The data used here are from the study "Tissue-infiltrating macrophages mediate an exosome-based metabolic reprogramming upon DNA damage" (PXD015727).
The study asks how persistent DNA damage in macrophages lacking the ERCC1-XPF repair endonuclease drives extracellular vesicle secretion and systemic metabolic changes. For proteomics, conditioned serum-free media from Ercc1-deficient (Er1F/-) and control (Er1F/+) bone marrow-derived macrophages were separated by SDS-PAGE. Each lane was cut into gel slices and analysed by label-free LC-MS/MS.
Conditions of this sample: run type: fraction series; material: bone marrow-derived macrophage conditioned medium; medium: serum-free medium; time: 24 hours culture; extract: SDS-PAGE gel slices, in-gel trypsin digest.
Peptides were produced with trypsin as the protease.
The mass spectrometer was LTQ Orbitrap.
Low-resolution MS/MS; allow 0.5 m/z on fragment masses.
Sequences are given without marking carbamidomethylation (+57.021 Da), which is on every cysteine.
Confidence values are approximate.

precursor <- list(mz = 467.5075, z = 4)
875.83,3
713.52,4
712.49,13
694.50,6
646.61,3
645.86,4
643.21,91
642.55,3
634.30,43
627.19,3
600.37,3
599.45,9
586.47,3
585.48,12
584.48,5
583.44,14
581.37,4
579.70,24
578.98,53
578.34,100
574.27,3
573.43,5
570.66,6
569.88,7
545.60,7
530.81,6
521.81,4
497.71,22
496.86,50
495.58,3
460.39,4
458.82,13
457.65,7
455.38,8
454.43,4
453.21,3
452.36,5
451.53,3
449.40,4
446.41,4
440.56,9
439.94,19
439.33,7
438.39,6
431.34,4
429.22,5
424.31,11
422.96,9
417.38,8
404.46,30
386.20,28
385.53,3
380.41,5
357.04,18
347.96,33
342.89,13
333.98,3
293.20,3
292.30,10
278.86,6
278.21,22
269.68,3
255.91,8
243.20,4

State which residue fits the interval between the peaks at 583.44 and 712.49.
Here the gap is 129.05, a match for glutamate (E) with its residue mass of 129.04.

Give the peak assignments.
mz,ion
404.46,y7 2+
439.94,y8 2+ +A
496.86,y9 2+ +N
578.34,y10 2+ +Y
386.20,y10 3+
643.21,y11 2+ +E
585.48,y15 3+
583.44,b5
292.30,b5 2+
712.49,b6 +E
357.04,b6 2+
530.81,b9 2+ +YNA
347.96,y6 2+ or b6-H2O 2+
584.48,b5 isotope
713.52,b6 isotope

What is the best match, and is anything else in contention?
LKEVLEYNALGGKYNR 0.99

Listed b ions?
b5, b6 and b9.

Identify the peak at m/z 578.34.
m/z 578.34 is y10 2+: the last 10 residues (YNALGGKYNR), charge 2+.

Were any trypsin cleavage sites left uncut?
The count is 2, after K2 and K13.

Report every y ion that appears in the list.
y7, y8, y9, y10, y11 and y15.